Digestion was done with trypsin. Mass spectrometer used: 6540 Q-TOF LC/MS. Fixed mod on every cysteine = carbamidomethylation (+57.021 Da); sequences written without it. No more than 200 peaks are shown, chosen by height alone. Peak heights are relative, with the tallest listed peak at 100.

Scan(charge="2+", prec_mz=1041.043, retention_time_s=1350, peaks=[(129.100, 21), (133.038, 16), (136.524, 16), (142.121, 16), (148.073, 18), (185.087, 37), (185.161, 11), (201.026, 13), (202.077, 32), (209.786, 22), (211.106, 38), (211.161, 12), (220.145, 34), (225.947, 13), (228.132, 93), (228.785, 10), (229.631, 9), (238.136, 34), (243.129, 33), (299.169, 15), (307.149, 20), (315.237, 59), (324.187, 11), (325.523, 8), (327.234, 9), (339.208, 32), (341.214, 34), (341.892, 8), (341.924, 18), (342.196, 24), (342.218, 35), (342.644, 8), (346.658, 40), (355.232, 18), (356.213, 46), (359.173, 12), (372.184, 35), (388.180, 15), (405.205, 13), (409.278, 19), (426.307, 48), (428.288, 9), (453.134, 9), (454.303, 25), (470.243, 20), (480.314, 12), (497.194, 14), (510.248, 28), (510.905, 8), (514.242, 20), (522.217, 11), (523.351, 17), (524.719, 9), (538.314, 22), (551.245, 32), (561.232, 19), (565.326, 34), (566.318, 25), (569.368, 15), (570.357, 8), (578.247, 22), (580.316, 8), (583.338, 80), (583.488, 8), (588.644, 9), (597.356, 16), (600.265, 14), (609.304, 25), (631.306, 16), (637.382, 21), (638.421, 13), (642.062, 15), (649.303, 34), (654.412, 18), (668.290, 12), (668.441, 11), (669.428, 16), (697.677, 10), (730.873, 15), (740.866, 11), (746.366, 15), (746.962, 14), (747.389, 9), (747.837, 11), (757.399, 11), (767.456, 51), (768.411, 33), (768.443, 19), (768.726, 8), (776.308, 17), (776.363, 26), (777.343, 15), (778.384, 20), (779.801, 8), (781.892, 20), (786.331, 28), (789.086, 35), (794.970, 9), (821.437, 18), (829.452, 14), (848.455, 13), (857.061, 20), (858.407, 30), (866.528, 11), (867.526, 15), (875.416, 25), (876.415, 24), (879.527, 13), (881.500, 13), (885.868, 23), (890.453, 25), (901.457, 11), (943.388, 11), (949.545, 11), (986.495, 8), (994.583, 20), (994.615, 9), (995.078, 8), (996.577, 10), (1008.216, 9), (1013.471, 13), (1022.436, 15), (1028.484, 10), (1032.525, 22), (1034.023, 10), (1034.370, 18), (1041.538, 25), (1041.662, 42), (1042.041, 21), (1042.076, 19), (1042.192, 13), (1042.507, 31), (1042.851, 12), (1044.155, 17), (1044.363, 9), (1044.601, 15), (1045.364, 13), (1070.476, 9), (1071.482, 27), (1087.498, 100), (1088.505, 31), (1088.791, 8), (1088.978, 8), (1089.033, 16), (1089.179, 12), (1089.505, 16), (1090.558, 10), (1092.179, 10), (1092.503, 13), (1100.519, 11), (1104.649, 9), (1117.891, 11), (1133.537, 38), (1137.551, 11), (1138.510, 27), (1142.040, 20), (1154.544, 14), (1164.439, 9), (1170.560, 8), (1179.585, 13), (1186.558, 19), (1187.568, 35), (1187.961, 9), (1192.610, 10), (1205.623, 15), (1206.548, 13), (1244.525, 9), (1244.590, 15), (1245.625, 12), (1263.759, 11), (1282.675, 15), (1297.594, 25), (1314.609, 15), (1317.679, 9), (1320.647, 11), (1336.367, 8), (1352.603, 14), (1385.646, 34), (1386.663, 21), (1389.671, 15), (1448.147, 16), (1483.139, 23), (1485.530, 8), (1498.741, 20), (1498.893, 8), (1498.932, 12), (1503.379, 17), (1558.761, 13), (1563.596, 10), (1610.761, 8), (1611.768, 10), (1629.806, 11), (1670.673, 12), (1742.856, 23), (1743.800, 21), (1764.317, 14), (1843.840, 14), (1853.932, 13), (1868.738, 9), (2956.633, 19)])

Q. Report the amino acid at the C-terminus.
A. K = lysine.

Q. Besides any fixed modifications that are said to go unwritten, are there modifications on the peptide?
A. No.

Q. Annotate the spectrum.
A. y4 (510.248); y6 +HV (746.366); y7 +E (875.416); y9 +PD (1087.498); y10 +V (1186.558); y11 +Q (1314.609); y12 +A (1385.646); y13 +I (1498.741); y16 +LLE (1853.932); b2 +VQ (228.132); b3 +L (341.214); b5 +LE (583.338); b7 +IA (767.456); b9 +QV (994.583); y1-H2O (129.100); y3-H2O (405.205); y9-NH3 (1070.476); y11-NH3 (1297.594); y11-NH3++ (649.303); y13-H2O++ (740.866); y14-NH3 (1610.761); b2-NH3 (211.106); b3-NH3 (324.187); b5-H2O (565.326); b5-NH3 (566.318); b12-H2O (1317.679); p-NH3++ (1032.525); internal-AQV (299.169); internal-QLL (355.232); internal-LLE (356.213); internal-PDEHV (578.247); y7 isotope (876.415); y9 isotope (1088.505); y14-NH3 isotope (1611.768)

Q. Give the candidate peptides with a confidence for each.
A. VQLLEIAQVPDEHVSEFK
How sure: 99%
Alternatives: nothing close

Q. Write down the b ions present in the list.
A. b2, b3, b5, b7 and b9.

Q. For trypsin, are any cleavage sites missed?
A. None were missed.

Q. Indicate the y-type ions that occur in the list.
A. y4, y6, y7, y9, y10, y11, y12, y13 and y16.